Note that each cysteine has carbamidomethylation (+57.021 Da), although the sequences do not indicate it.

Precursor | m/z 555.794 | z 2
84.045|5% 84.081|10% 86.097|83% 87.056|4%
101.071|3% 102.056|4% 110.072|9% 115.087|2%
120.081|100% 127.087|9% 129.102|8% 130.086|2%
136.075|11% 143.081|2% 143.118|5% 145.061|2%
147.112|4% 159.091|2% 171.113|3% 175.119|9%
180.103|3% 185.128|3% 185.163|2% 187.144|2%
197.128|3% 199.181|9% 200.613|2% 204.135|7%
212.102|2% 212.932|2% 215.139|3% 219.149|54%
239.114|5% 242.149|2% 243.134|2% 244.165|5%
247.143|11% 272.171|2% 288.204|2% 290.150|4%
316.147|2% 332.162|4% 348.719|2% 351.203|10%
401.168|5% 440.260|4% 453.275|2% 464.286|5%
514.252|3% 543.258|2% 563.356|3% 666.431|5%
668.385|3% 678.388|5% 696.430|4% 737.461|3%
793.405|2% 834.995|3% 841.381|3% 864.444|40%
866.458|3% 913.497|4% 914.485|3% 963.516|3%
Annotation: 147.112 is y1 | 204.135 is y2 | 351.203 is y3 | 464.286 is y4 | 563.356 is y5 | 678.388 is y6 | 793.405 is y7 | 864.444 is y8 | 963.516 is y9 | 247.143 is b2 | 129.102 is y1-H2O | 130.086 is y1-NH3 | 219.149 is a2 | 143.118 is internal-VA-CO | 171.113 is internal-VA | 401.168 is internal-VADD | 84.081 is immonium K-NH3 | 86.097 is immonium L/I | 120.081 is immonium F
Proposed sequence: FVADDVLFGK
Confidence in the match: 0.99
PTMs: none; Calculated mass: 1109.5757 Da; Matched intensity: 68%; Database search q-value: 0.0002; Protein match: Restriction endonuclease subunit S (PA2734, Q9I0A8); Location: 261-270; Species: Pseudomonas aeruginosa; Observed mass: 1109.573 Da; Stretches of unproven order: none

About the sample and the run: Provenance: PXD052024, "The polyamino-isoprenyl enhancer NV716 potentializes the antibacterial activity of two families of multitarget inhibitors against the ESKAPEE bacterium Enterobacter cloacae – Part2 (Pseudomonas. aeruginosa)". The sample comes from Pseudomonas aeruginosa BWHPSA046. Conditions of this sample: strain: PAO1; material: total cell lysate; extract: streptavidin enrichment of desthiobiotin-clicked proteins. Proteins were cut into peptides with trypsin. Source instrument: Q Exactive Plus. These are deconvoluted peaks, so an ion of higher charge, the precursor included, can appear at its 1+ m/z.